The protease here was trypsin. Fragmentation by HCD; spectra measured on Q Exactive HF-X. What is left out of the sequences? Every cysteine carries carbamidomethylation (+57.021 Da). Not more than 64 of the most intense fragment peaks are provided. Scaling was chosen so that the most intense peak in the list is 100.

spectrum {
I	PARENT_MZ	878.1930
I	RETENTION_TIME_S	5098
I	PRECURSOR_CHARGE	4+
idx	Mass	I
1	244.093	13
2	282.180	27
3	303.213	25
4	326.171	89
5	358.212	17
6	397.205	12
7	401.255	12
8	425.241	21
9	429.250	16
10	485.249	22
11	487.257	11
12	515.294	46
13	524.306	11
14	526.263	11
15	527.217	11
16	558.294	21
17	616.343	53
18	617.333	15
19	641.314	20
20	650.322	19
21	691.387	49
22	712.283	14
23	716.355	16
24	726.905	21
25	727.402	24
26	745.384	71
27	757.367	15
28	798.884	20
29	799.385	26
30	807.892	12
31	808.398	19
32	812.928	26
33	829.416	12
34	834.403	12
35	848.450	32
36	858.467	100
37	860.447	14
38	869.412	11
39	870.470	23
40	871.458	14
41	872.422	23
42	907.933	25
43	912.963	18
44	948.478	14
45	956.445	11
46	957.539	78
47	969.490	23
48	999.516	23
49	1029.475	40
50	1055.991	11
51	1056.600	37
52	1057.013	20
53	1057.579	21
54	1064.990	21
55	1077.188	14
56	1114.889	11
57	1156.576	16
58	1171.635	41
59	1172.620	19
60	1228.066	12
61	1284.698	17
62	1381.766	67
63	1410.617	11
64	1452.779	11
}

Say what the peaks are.
303.21 -> y2, 515.29 -> y4, 616.34 -> y5, 745.38 -> y6, 858.47 -> y7, 957.54 -> y8, 1056.60 -> y9, 1171.64 -> y10, 1284.70 -> y11, 1381.77 -> y12, 691.39 -> y12^2+, 726.91 -> y13^2+, 812.93 -> y15^2+, 848.45 -> y16^2+, 912.96 -> y17^2+, 948.48 -> y18^2+, 1156.58 -> y22^2+, 282.18 -> b3, 429.25 -> b4, 558.29 -> b5, 716.36 -> b7, 526.26 -> b10^2+, 650.32 -> b12^2+, 757.37 -> b14^2+, 807.89 -> b15^2+, 907.93 -> b17^2+, 1029.48 -> b20^2+, 1064.99 -> b21^2+, 641.31 -> b12-H2O^2+, 798.88 -> b15-H2O^2+, 834.40 -> b16-H2O^2+, 1055.99 -> b21-H2O^2+, 401.26 -> a4, 244.09 -> int AGD, 326.17 -> int PLD, 358.21 -> int PLF, 397.21 -> int DAPL, 425.24 -> int PLDV, 485.25 -> int HFTV, 487.26 -> int PLFE, 524.31 -> int PLDVV, 727.40 -> y13^2+ iso1, 799.39 -> b15-H2O^2+ iso1, 808.40 -> b15^2+ iso1

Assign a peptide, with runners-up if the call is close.
APLFESAPTHFTVDTAEAGDAPLDVVIETPDRK
Estimated confidence: confident, 99%

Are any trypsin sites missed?
1: after R32.

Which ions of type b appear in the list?
b3, b4, b5, b7, b10, b12, b14, b15, b17, b20 and b21.

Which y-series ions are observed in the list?
y2, y4, y5, y6, y7, y8, y9, y10, y11, y12, y13, y15, y16, y17, y18 and y22.